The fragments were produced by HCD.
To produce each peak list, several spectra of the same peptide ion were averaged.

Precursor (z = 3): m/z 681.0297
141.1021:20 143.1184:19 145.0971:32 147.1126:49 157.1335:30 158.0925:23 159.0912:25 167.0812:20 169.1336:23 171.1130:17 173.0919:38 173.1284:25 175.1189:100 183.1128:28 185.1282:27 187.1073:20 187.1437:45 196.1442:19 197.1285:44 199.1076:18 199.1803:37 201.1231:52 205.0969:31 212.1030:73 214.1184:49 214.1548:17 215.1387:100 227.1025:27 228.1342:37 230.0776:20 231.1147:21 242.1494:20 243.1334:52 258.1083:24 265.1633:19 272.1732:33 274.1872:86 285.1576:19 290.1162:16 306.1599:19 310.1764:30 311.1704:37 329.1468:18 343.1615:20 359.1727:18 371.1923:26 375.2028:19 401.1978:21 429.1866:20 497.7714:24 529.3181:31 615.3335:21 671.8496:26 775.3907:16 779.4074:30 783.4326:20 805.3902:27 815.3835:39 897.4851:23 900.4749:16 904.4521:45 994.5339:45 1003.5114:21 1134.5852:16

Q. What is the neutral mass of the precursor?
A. Result 2040.067 Da; calc: (m/z − 1.00728) × 3.

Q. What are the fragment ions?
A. {"y1-NH3": 158.0925, "y1": 175.1189, "a2": 215.1387, "b2": 243.1334, "y4++": 265.1633, "y2": 272.1732, "internal-VND": 329.1468, "internal-NDI": 343.1615, "b3": 371.1923, "y4": 529.3181, "y10++": 615.3335, "y6": 775.3907, "y13++": 779.4074, "y8": 1003.5114}

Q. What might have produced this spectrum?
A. LEQIVNDILLDMDTRPR [near certain]

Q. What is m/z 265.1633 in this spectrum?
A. The ion at m/z 265.1633 is y4++, corresponding to the last 4 residues (TRPR), charge 2+.

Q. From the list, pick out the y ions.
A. y1, y2, y4, y6, y8, y10 and y13.

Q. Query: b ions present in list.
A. b2 and b3.